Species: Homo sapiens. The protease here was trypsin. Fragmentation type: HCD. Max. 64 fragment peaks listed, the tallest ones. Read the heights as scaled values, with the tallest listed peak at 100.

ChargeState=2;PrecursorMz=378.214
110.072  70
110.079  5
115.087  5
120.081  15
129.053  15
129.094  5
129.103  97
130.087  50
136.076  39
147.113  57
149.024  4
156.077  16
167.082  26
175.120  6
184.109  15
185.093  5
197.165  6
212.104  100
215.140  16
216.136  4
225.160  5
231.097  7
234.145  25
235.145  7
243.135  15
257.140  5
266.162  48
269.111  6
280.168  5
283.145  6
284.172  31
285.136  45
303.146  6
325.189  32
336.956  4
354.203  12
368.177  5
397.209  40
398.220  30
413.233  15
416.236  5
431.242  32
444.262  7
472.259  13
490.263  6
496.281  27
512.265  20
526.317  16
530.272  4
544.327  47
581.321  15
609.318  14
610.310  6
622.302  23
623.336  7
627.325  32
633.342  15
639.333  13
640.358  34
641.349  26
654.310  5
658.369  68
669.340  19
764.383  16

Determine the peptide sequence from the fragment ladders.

The precursor appears at m/z 378.214 with charge 2+; its neutral mass is 754.413 Da.

Reading from the C-terminal end, the y series starts at water plus a proton (19.018):
y1 147.113: +128.095 = K
y2 284.172: +137.059 = H
y3 431.242: +147.070 = F
y4 544.327: +113.085 = L/I
y5 658.369: +114.042 = N
Beyond the last y ion, up to the whole peptide (MH+): 97.05 = P

b-ion series, N-terminus onward, starting at 1.007 (a proton):
b2 212.104: +211.097 = possibly N + P (order not shown)
b3 325.189: +113.085 = L/I
b4 472.259: +147.070 = F
b5 609.318: +137.059 = H
Step from the final b ion to the whole peptide (MH+ - H2O): 128.09 = K

The spectrum matches PNIFHK, whose calculated mass is 754.413 Da. Caveat: nothing in these steps tells L from I.

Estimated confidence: 98%
Explained peaks: {"212.104": "b2", "129.103": "y1-H2O", "110.072": "immonium H", "658.369": "y5", "147.113": "y1", "130.087": "y1-NH3", "266.162": "y2-H2O", "544.327": "y4", "285.136": "internal FH", "431.242": "y3", "325.189": "b3", "284.172": "y2", "398.220": "internal IFH", "641.349": "y5-NH3", "512.265": "internal NIFH", "526.317": "y4-H2O", "120.081": "immonium F", "413.233": "y3-H2O", "184.109": "a2", "581.321": "a5", "609.318": "b5", "472.259": "b4", "444.262": "a4", "257.140": "internal FH-CO"}